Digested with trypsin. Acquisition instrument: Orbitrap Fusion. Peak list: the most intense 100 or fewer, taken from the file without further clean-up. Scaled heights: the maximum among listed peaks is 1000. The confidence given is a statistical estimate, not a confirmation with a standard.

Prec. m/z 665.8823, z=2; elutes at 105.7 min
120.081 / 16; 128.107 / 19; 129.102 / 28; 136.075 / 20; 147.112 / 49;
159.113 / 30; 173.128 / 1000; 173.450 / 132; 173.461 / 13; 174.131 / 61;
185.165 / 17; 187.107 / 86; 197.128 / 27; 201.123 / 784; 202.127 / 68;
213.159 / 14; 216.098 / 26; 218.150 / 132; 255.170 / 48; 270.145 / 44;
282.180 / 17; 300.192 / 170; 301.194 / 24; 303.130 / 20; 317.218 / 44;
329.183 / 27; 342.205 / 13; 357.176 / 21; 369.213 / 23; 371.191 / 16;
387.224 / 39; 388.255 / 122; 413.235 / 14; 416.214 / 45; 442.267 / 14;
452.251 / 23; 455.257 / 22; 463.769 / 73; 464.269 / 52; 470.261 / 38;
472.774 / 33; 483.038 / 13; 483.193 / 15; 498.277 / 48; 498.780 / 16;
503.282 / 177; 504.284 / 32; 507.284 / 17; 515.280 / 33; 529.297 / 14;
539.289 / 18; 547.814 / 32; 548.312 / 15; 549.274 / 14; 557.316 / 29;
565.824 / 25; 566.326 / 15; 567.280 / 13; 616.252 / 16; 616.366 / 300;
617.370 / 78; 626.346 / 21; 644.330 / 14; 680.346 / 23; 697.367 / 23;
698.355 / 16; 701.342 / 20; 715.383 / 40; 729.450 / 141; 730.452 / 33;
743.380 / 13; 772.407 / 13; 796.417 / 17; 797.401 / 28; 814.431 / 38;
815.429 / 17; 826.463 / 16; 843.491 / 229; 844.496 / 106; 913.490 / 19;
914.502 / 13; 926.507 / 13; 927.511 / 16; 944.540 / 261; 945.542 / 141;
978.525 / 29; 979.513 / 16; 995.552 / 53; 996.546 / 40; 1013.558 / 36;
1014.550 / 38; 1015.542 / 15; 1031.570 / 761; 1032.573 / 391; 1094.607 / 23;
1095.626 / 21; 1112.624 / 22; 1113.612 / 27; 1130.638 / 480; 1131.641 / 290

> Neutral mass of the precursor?
A neutral mass of 1329.750 Da follows from (m/z − 1.00728) × 2.

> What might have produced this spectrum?
SIVSTNLIDAVAK
Confidence: 0.99
Alternative assignments: none found

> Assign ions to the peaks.
m/z 147.112: y(1)
m/z 218.150: y(2)
m/z 317.218: y(3)
m/z 388.255: y(4)
m/z 503.282: y(5)
m/z 616.366: y(6)
m/z 729.450: y(7)
m/z 843.491: y(8)
m/z 944.540: y(9)
m/z 472.774: y(9)^2
m/z 1031.570: y(10)
m/z 1130.638: y(11)
m/z 565.824: y(11)^2
m/z 201.123: b(2)
m/z 300.192: b(3)
m/z 387.224: b(4)
m/z 1014.550: b(10)
m/z 1113.612: b(11)
m/z 129.102: y(1)-H2O
m/z 826.463: y(8)-NH3
m/z 927.511: y(9)-NH3
m/z 463.769: y(9)-H2O^2
m/z 1013.558: y(10)-H2O
m/z 507.284: y(10)-H2O^2
m/z 1112.624: y(11)-H2O
m/z 557.316: y(11)-NH3^2
m/z 282.180: b(3)-H2O
m/z 369.213: b(4)-H2O
m/z 470.261: b(5)-H2O
m/z 173.128: a(2)
m/z 159.113: VS-CO internal
m/z 185.165: IV-CO internal
m/z 187.107: VS internal
m/z 213.159: IV internal
m/z 216.098: TN internal
m/z 303.130: STN internal
m/z 329.183: TNL internal
m/z 357.176: DAVA internal
m/z 416.214: STNL internal
m/z 442.267: TNLI internal
m/z 174.131: a(2) M+1
m/z 202.127: b(2) M+1
m/z 301.194: b(3) M+1
m/z 464.269: y(9)-H2O^2 M+1
m/z 504.284: y(5) M+1
m/z 566.326: y(11)^2 M+1
m/z 617.370: y(6) M+1
m/z 730.452: y(7) M+1
m/z 844.496: y(8) M+1
m/z 945.542: y(9) M+1
m/z 1032.573: y(10) M+1
m/z 1131.641: y(11) M+1

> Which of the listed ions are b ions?
b2, b3, b4, b10 and b11.

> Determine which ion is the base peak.
It is a(2) at m/z 173.128: the first 2 residues (SI), charge 1+, minus CO.